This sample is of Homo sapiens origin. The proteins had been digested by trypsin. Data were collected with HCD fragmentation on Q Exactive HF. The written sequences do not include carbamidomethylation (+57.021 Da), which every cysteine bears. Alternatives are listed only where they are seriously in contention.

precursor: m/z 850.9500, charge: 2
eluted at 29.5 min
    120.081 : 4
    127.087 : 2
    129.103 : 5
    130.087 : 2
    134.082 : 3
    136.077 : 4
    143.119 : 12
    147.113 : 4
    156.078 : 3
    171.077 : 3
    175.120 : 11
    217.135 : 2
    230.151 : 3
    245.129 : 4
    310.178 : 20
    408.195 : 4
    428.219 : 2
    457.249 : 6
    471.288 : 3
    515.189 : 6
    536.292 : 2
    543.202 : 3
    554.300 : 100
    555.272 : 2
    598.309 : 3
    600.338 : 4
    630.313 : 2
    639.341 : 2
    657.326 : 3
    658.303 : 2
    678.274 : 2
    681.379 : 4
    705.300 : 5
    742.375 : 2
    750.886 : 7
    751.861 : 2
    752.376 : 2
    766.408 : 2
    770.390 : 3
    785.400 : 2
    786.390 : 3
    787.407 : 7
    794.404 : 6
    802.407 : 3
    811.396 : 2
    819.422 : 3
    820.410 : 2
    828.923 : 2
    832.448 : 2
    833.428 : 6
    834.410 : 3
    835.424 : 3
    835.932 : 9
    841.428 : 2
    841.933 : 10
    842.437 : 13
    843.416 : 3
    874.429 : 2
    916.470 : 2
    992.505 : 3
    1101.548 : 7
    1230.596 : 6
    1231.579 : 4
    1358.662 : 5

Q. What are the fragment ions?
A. 120.081 (imm F), 136.077 (imm Y), 175.120 (y1), 471.288 (b4), 600.338 (b5), 639.341 (b6-18), 742.375 (y12-17^2+), 750.886 (y12^2+), 794.404 (y13^2+), 841.933 (prec-18^2+), 842.437 (prec-17^2+), 916.470 (y7), 1101.548 (y9), 1230.596 (y10), 1358.662 (y11)

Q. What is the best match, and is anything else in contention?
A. LSK(me)QEGQNYGFFLR
Reliability: highly likely, 90%

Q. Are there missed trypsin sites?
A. Zero missed sites.

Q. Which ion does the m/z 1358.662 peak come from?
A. What appears at m/z 1358.662 is y11, namely the last 11 residues (QEGQNYGFFLR), charge 1+.

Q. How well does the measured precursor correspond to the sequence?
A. The theoretical value, m/z 850.9414, yields a relative error of +10.1 ppm.

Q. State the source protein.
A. Na(+)/H(+) exchange regulatory cofactor NHE-RF3 (PDZK1, Q5T2W1), residues 12 to 25.